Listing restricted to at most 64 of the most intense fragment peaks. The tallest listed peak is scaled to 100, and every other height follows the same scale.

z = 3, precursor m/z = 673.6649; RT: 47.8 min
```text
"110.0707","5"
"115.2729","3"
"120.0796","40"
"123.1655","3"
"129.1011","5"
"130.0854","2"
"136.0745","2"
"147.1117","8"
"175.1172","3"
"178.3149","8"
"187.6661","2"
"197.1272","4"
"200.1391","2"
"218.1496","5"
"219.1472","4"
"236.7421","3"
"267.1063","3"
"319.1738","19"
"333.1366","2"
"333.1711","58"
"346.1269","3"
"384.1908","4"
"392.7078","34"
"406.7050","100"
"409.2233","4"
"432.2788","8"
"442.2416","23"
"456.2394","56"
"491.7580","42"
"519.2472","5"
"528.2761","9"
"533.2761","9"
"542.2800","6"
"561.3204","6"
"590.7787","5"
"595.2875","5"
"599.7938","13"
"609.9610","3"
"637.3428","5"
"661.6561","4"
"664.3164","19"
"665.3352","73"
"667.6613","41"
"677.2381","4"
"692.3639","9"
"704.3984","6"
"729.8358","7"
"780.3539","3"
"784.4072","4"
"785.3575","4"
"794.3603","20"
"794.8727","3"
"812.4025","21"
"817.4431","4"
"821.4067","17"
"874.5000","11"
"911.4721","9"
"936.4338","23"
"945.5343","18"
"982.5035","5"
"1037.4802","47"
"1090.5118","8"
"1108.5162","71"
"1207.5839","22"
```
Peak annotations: {"y1": 147.1117, "y2": 218.1496, "y4": 432.2788, "y5": 561.3204, "y6": 692.3639, "y7": 821.4067, "y8": 936.4338, "y9": 1037.4802, "y9(2+)": 519.2472, "y10": 1108.5162, "y11": 1207.5839, "b4": 528.2761, "b5": 665.3352, "b5(2+)": 333.1711, "b6": 812.4025, "b6(2+)": 406.7050, "b7": 911.4721, "b7(2+)": 456.2394, "b8": 982.5035, "b8(2+)": 491.7580, "b9(2+)": 542.2800, "b10(2+)": 599.7938, "b11(2+)": 664.3164, "b12(2+)": 729.8358, "b13(2+)": 794.3603, "y1-H2O": 129.1011, "y1-NH3": 130.0854, "y2-H2O": 200.1391, "y10-H2O": 1090.5118, "y11-H2O(2+)": 595.2875, "b9-H2O(2+)": 533.2761, "b13-H2O(2+)": 785.3575, "a5": 637.3428, "a6": 784.4072, "parent-H2O(3+)": 667.6613, "int. EH": 267.1063, "Imm-H": 110.0707, "Imm-F": 120.0796}
Possible sequences:
* LREEHFVATDEMEITAK, probability 99%
Mass error: -2.5 ppm
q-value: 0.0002
Precursor neutral mass: 2017.973 Da
Order not fixed by the main ion series: L1-E4, I14-T15

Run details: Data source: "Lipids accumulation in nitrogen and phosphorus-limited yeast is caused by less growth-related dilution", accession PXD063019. Species listed for the study: Yarrowia lipolytica and Rhodotorula toruloides. The sample: strain: IFO0880; material: cells; method: label-free data-dependent acquisition, Orbitrap Fusion Lumos. Digestion enzyme: trypsin. Fragmentation: HCD.